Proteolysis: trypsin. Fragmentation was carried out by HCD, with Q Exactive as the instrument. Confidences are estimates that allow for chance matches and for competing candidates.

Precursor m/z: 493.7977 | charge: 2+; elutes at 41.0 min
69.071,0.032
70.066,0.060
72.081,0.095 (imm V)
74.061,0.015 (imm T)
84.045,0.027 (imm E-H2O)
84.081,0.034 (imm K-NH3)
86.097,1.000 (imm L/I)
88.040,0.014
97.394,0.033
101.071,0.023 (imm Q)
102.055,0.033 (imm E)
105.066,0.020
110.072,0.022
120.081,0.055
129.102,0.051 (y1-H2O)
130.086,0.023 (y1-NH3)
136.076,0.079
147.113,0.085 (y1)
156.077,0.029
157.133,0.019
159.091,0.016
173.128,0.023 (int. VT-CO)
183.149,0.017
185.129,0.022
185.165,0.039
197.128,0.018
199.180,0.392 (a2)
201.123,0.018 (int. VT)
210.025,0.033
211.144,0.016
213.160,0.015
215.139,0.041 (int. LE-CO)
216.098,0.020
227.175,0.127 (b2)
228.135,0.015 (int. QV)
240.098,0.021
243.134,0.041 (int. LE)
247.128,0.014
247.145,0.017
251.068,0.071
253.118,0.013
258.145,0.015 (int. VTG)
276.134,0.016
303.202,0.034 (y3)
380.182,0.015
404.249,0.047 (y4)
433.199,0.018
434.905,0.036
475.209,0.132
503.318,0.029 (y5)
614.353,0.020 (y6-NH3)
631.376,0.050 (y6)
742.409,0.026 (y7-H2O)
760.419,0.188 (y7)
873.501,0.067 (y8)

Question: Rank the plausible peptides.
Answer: ILEQVTGVK (0.99)

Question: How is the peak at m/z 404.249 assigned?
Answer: For m/z 404.249, the assignment is y4: the last 4 residues (TGVK), charge 1+.

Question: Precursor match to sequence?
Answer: We calculate m/z 493.7977, so the error is +0.1 ppm.